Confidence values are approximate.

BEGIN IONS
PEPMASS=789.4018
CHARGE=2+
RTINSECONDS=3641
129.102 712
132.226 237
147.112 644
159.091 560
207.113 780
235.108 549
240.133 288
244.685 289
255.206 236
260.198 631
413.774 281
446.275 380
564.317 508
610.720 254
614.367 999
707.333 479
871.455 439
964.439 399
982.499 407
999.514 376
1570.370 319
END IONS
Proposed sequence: SFSEKQQEPAWLK [near certain]
Chemical formula: C72H108N18O22
Calculated monoisotopic mass: 1576.7886 Da
Precursor mass error: +0.3 ppm
Share of listed intensity explained: 81%
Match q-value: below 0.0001
Organism: Bacillus atrophaeus
Order not fixed by the main ion series: S1-F2, S3-E4, Q7-E8, P9-A10
Annotated peaks:
- 129.102: y1-H2O
- 147.112: y1
- 159.091: immonium W
- 207.113: a2
- 235.108: b2
- 260.198: y2
- 446.275: y3
- 564.317: y9^2+
- 614.367: y5
- 707.333: b6
- 871.455: y7
- 964.439: b8
- 982.499: y8-NH3
- 999.514: y8

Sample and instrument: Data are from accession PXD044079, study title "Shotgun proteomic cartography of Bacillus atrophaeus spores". Taxon: Bacillus atrophaeus ATCC 9372. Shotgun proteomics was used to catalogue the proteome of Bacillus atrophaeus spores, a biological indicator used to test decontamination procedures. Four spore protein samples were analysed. Recorded for this sample: strain: ATCC 9372; material: spores; extract: SDS-PAGE single band, trypsin digest. Proteins were subjected to digestion with trypsin. What were the spectra measured on? Q Exactive HF.